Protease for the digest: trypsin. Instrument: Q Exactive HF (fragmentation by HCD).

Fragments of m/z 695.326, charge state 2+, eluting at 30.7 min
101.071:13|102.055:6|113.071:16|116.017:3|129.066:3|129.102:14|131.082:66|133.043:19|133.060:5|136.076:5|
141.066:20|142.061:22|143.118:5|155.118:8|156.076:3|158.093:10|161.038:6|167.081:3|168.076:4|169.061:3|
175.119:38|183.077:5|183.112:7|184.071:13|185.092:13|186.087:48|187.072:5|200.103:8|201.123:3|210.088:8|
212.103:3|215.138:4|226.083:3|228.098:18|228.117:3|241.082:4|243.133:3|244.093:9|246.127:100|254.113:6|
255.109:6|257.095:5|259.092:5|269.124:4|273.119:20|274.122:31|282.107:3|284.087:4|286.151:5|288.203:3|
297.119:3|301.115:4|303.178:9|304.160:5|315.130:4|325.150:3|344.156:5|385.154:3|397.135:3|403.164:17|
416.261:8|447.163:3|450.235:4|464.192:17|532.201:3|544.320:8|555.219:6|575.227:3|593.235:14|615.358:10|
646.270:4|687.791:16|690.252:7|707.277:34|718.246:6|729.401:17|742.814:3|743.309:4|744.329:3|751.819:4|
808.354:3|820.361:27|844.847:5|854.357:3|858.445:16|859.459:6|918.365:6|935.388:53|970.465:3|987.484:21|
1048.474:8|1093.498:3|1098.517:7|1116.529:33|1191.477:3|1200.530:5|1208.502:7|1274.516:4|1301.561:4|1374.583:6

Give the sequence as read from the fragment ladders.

Taking the precursor at m/z 695.326 with its charge of 2+, we get a neutral mass of 1388.637 Da.

Here is the y series, read from the C-terminus and starting from water plus a proton (19.018):
y1 175.119: +156.101 = R
y2 303.178: +128.059 = Q
y3 416.261: +113.083 = L/I
y4 544.320: +128.059 = Q
y5 615.358: +71.038 = A
y6 729.401: +114.043 = N
y7 858.445: +129.044 = E
y8 987.484: +129.039 = E
y9 1116.529: +129.045 = E
From the final y ion to the whole peptide (MH+): 273.12 = maybe C(+57.02) + L/I, or S + W; order not shown

b ions, from the N-terminus, starting at a proton (1.007):
b2 274.122: +273.115 = maybe C(+57.02) + L/I, or S + W; order not shown
b3 403.164: +129.042 = E
b4 532.201: +129.037 = E

What the steps support is <gap 273.115>EEENAQLQR; they leave the rest open. I and L are not distinguished.

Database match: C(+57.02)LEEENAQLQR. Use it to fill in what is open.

273.115 Da is C(+57.02)L, whose residues add up to 273.115.
Total: 1388.635 Da calculated, 1388.637 Da from the precursor.

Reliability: firm, 99%
Marked peaks: y1+ 175.119, y2+ 303.178, y3+ 416.261, y4+ 544.320, y5+ 615.358, y6+ 729.401, y7+ 858.445, y8+ 987.484, y9+ 1116.529, b2+ 274.122, b3+ 403.164, b4+ 532.201, y1-NH3+ 158.093, y2-NH3+ 286.151, y8-NH3+ 970.465, y9-H2O+ 1098.517, b3-H2O+ 385.154, a1+ 133.043, a2+ 246.127, internal-ENA-H2O 297.119, internal-ENA 315.130, Q immonium 101.071, E immonium 102.055